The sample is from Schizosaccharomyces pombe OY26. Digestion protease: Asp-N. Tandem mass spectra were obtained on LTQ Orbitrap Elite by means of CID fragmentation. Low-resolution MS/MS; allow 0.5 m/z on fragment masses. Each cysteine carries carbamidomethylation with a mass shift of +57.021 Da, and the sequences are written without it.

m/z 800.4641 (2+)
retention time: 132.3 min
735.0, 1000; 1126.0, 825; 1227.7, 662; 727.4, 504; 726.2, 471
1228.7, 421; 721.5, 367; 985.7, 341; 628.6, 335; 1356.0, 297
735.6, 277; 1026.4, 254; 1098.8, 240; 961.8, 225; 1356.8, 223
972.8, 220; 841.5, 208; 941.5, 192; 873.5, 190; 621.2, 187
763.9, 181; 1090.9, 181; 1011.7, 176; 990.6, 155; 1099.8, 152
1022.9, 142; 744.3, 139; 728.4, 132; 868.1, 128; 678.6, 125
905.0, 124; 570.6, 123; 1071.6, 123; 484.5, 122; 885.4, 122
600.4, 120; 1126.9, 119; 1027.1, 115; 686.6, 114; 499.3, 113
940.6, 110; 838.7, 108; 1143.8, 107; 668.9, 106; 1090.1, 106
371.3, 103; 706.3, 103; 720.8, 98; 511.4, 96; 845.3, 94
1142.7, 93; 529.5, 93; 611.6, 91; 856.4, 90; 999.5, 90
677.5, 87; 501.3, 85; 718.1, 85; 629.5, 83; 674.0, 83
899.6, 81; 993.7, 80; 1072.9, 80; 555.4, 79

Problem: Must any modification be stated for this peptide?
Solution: No, there is none to report.

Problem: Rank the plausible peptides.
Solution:
1. DITKAVVEELEKIL	confident, 99%

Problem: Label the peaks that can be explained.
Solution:
m/z 511.4: b5-H2O+
m/z 529.5: b5+
m/z 600.4: a6+
m/z 611.6: b6-NH3+
m/z 628.6: b6+
m/z 629.5: b6+ 13C
m/z 686.6: y12++
m/z 727.4: b7+
m/z 728.4: b7+ 13C
m/z 735.0: b13++
m/z 838.7: b8-H2O+
m/z 873.5: y7+
m/z 972.8: y8+
m/z 985.7: b9+
m/z 1071.6: y9+
m/z 1098.8: b10+
m/z 1099.8: b10+ 13C
m/z 1142.7: y10+
m/z 1227.7: b11+
m/z 1228.7: b11+ 13C
m/z 1356.0: b12+
m/z 1356.8: b12+ 13C